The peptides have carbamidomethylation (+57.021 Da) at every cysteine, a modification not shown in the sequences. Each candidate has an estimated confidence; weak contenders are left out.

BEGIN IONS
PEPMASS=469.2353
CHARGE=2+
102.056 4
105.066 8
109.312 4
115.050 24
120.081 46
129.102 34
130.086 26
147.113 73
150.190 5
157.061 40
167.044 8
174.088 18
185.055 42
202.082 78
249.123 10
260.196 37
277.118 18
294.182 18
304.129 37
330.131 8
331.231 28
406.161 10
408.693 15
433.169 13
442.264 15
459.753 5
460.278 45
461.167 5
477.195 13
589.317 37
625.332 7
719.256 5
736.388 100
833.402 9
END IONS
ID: SNFEEALK
Confidence: 0.99
Modifications: none | Precursor mass error: +0.8 ppm | Matched intensity: 78% | Cleavages seen: 6 of 7 | Source protein: Protein disulfide-isomerase (p4hb, A0A0R4IPV5) | Position in protein: 30-37 | Organism: Danio rerio
Identified fragments:
- y6+, 736.388
- b2+, 202.082
- y1+, 147.113
- immonium F, 120.081
- y4+, 460.278
- b2-NH3+, 185.055
- y5+, 589.317
- y2+, 260.196
- y1-H2O+, 129.102
- y3+, 331.231
- y1-NH3+, 130.086
- internal-FE, 277.118
- a2+, 174.088
- y4-H2O+, 442.264
- internal-FEEA, 477.195
- internal-FEE, 406.161
- internal-FE-CO, 249.123
- y7-NH3+, 833.402
- internal-EEA, 330.131
- b4-NH3+, 461.167
- immonium E, 102.056

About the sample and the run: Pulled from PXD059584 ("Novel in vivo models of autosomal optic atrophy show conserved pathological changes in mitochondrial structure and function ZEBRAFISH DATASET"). Sampled organism(s): Danio rerio. Experimental condition: material: larval heads. Protein cleavage by trypsin. Instrument = Q Exactive. Peaks come from MaxQuant's processed lists, in which most multiply charged fragments are given as 1+.